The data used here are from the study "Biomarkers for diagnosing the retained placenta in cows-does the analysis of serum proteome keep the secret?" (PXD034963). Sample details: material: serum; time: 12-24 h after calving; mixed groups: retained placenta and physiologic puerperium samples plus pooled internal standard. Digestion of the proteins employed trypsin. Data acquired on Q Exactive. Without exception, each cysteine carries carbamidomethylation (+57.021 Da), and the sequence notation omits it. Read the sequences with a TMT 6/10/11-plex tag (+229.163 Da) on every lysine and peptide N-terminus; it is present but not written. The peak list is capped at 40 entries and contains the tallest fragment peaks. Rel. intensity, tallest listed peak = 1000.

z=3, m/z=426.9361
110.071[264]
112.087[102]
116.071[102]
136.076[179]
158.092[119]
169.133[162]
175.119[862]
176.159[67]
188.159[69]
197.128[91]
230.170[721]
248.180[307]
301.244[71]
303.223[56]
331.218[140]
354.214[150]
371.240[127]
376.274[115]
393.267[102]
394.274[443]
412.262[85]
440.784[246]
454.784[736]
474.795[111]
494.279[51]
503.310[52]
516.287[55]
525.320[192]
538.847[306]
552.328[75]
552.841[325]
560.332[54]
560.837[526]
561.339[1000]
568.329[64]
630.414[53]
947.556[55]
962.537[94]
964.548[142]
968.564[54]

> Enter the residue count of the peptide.
7 residues in total.

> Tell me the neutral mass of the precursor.
Taking the proton mass 1.00728 off the m/z and then multiplying by 3 gives 1277.786 Da.

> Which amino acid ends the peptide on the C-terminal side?
R = arginine.

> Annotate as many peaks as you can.
175.119: y1 +R, 371.240: y3 +PV, 393.267: y5^2+ +GK, 474.795: y6^2+ +Y, 331.218: b1 +T, 494.279: b2 +Y, 454.784: b4^2+ +GK, 503.310: b5^2+ +P, 552.841: b6^2+ +V, 158.092: y1-NH3, 354.214: y3-NH3, 303.223: a1, 112.087: immonium R-NH3, 136.076: immonium Y, 230.170: whole tag

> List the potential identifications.
1. TYGKPVR | 0.95

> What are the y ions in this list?
y1, y3, y5 and y6.

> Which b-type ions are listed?
b1, b2, b4, b5 and b6.

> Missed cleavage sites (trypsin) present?
Zero missed sites.